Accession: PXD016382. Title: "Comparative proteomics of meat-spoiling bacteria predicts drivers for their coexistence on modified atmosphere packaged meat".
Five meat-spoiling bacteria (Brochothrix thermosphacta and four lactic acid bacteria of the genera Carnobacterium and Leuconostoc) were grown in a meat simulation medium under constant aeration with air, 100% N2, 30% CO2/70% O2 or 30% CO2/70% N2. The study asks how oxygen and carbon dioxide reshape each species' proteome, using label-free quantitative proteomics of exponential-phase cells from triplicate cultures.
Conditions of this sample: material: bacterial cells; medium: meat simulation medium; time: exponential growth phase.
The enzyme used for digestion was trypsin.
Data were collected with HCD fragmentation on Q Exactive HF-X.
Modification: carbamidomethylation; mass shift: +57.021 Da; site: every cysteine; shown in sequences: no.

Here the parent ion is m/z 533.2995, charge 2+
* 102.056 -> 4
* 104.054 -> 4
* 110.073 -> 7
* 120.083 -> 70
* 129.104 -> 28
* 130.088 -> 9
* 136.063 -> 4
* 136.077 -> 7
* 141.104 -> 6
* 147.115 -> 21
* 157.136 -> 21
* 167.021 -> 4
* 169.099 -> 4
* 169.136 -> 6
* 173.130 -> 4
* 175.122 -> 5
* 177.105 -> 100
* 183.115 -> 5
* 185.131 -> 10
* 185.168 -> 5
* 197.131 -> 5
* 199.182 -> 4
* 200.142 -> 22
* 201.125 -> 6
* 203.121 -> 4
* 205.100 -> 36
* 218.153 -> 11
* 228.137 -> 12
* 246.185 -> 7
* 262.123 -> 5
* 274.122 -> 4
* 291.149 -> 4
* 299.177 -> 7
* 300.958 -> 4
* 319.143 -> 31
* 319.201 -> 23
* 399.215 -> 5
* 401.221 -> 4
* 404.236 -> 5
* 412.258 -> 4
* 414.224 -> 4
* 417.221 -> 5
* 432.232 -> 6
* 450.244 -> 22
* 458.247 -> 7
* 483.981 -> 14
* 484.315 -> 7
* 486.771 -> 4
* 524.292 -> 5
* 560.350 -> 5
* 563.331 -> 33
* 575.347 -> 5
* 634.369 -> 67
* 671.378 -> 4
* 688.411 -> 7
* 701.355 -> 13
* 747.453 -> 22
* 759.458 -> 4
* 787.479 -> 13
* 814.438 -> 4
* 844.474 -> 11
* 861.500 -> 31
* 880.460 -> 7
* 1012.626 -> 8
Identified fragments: immonium M = 104.054; immonium F = 120.083; y1-H2O = 129.104; y1-NH3 = 130.088; y1 = 147.115; internal LA-CO = 157.136; a2 = 177.105; internal LA = 185.131; y2-H2O = 200.142; y2-NH3 = 201.125; b2 = 205.100; y2 = 218.153; internal NL = 228.137; internal FN = 262.123; a3 = 291.149; internal NLA = 299.177; b3 = 319.143; y3 = 319.201; a4 = 404.236; b4-H2O = 414.224; internal ALMT = 417.221; b4 = 432.232; y4 = 450.244; precursor-H2O++ = 524.292; y5 = 563.331; y6 = 634.369; y7 = 747.453; y8-NH3 = 844.474; y8 = 861.500
Plausible peptides:
  GFNLALMTAK, 0.99
PTMs: none; Monoisotopic mass: 1064.5689 Da; Backbone bonds with an ion: 8 of 9; Order not shown by the fragments: G1-F2